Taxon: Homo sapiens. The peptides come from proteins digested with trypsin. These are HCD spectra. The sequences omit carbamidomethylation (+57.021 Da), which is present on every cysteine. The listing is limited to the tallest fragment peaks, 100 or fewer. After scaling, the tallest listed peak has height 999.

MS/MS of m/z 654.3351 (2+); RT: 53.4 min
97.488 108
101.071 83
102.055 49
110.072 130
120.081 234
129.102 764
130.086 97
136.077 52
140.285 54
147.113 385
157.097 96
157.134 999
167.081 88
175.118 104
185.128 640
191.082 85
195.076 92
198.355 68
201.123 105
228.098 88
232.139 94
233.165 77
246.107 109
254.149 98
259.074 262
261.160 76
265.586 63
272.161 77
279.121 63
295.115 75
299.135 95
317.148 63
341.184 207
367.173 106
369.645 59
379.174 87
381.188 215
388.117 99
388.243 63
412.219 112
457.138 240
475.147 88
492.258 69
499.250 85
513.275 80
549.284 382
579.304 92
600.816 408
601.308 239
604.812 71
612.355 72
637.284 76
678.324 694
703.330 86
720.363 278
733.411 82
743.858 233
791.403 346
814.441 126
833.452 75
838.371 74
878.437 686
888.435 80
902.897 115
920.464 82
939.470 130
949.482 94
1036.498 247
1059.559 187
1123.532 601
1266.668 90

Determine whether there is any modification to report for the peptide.
Yes, it is modified: oxidation on M11.

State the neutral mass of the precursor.
Result 1306.656 Da; calc: (m/z − 1.00728) × 2.

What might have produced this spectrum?
1) AISSASIEGLM[Oxidation]GR, 99%

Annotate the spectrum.
102.06 immonium E
157.13 a2
175.12 y1
185.13 b2
201.12 int. IS
228.10 int. SSA-18
232.14 y2
246.11 int. SSA
254.15 b3-18
272.16 b3
341.18 b4-18
379.17 y3
412.22 b5-18
492.26 y4
499.25 b6-18
549.28 y5
678.32 y6
791.40 y7
814.44 y8-64
878.44 y8
949.48 y9
1036.50 y10
1123.53 y11

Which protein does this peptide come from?
Nuclear receptor corepressor 2 (NCOR2, Q9Y618), residues 1321 to 1333.

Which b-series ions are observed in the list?
b2 and b3.

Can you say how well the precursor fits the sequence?
The calculated value is m/z 654.3348, and the resulting error is +0.4 ppm.

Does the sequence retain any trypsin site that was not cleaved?
Count: 0.